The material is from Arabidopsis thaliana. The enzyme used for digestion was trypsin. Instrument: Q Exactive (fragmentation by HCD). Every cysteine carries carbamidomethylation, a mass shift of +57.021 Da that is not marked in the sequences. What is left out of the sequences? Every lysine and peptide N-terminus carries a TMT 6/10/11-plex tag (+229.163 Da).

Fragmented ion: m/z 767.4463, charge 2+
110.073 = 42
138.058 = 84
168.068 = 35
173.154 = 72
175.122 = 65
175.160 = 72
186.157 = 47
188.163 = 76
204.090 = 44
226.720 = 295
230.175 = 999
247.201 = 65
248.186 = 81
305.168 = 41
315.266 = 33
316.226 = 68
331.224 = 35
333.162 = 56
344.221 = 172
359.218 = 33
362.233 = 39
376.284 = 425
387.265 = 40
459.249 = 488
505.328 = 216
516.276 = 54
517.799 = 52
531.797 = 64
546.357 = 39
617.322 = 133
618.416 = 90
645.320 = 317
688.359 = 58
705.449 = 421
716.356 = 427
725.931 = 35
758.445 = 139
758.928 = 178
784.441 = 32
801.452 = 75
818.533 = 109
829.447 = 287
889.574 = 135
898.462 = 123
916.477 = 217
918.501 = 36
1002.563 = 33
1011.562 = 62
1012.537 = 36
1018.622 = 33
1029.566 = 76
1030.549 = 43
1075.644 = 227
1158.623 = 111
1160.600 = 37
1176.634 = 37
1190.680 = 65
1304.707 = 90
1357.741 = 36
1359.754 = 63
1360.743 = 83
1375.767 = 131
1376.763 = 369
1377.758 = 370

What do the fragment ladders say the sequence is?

The precursor is at m/z 767.4463, its charge is 2+, and its neutral mass is 1532.878 Da.

In the y series, reading runs from the C-terminus and begins at water plus a proton (19.018):
y1 376.284: +357.266 = K(+229.16)
y2 505.328: +129.044 = E
y3 618.416: +113.088 = L/I
y4 705.449: +87.033 = S
y5 818.533: +113.084 = L/I
y6 889.574: +71.041 = A
y7 1018.622: +129.048 = E
y8 1075.644: +57.022 = G
y9 1190.680: +115.036 = D
Mass difference, last y ion to MH+: 343.21 = N with the terminal +229.16

b series, N-terminal residue first, counted from a proton (1.007):
b1 344.221: +343.214 = N with the terminal +229.16
b2 459.249: +115.028 = D
b3 516.276: +57.027 = G
b4 645.320: +129.044 = E
b5 716.356: +71.036 = A
b6 829.447: +113.091 = L/I
b7 916.477: +87.030 = S
b8 1029.566: +113.089 = L/I
b9 1158.623: +129.057 = E
Whole peptide (MH+, less water) minus the last b ion: 357.25 = K(+229.16)

matched_peptide = NDGEAISIEK; calculated_mass = 1532.845 Da. Note that the steps do not separate L from I.

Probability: 0.99
Peak annotations: 230.175 = cleaved tag | 459.249 = b2 | 716.356 = b5 | 376.284 = y1 | 705.449 = y4 | 645.320 = b4 | 829.447 = b6 | 1075.644 = y8 | 916.477 = b7 | 505.328 = y2 | 758.928 = parent-NH3++ | 344.221 = b1 | 758.445 = parent-H2O++ | 889.574 = y6 | 617.322 = a4 | 898.462 = b7-H2O | 1158.623 = b9 | 818.533 = y5 | 618.416 = y3 | 1029.566 = b8 | 801.452 = a6 | 316.226 = a1 | 1190.680 = y9 | 1011.562 = b8-H2O | 688.359 = a5 | 516.276 = b3 | 1012.537 = b8-NH3 | 1018.622 = y7